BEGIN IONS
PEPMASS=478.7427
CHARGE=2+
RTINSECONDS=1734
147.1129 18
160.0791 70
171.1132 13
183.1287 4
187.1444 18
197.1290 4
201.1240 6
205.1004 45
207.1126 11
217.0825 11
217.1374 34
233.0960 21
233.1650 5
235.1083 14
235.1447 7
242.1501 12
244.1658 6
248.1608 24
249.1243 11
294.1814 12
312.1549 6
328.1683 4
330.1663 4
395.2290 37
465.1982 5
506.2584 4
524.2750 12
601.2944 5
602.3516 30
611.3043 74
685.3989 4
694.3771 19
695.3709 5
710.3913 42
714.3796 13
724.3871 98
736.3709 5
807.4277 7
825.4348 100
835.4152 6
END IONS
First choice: MTLSEFTK
Match confidence: confident
Molecular formula: C42H69N9O14S; Precursor error: +2.5 ppm; Explained intensity: 59%; Measured neutral mass: 955.471 Da; Order not shown by the fragments: none
Peak assignments: 825.4348: y7 | 724.3871: y6 | 611.3043: y5 | 205.1004: a2 | 395.2290: y3 | 248.1608: y2 | 233.0960: b2 | 147.1129: y1 | 524.2750: y4 | 217.0825: int(SE) | 249.1243: int(FT) | 807.4277: y7-H2O | 201.1240: int(LS) | 312.1549: int(LSE-H2O) | 465.1982: int(SEFT) | 328.1683: b3-H2O | 506.2584: y4-H2O | 330.1663: int(LSE)

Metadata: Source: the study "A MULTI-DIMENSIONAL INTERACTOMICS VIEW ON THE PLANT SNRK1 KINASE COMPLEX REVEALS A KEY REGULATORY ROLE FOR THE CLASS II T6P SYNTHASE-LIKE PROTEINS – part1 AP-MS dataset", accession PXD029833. The sample material stems from Arabidopsis thaliana. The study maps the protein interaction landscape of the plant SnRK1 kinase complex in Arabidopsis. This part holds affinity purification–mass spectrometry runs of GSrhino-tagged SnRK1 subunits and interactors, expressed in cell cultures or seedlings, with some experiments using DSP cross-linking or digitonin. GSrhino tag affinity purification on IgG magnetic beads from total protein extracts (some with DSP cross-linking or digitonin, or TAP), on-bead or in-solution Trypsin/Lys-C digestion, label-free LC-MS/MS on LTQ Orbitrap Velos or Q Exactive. Digestion of the proteins employed trypsin.